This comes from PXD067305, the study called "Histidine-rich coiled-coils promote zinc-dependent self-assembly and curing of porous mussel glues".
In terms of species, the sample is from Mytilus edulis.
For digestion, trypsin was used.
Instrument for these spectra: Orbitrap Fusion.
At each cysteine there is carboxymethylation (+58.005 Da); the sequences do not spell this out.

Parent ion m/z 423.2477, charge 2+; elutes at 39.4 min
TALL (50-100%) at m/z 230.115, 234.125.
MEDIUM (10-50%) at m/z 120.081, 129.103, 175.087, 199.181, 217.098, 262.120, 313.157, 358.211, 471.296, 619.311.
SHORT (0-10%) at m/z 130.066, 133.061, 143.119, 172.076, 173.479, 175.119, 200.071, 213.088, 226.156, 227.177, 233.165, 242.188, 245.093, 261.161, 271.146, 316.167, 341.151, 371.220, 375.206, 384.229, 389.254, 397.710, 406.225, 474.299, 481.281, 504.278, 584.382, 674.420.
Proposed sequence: NFILKPN
ID confidence: 98%
Modified residues: none
Mass error: +0.2 ppm
Matched intensity: 63%
Cleavages seen: 5 of 6
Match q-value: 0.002
Protein: Uncharacterized protein (MEDL_48358, A0A8S3TQ41)
Residues: 1259-1265
Neutral mass: 844.481 Da
Order taken from the database: N1-F2
Labelled peaks: 120.081 [immonium F] | 133.061 [y(1)] | 199.181 [int. IL-CO] | 213.088 [y(2)-NH3] | 226.156 [int. KP] | 227.177 [int. IL] | 230.115 [y(2)] | 233.165 [int. FI-CO] | 234.125 [a(2)] | 242.188 [int. LK] | 245.093 [b(2)-NH3] | 261.161 [int. FI] | 262.120 [b(2)] | 358.211 [y(3)] | 375.206 [b(3)] | 471.296 [y(4)] | 584.382 [y(5)]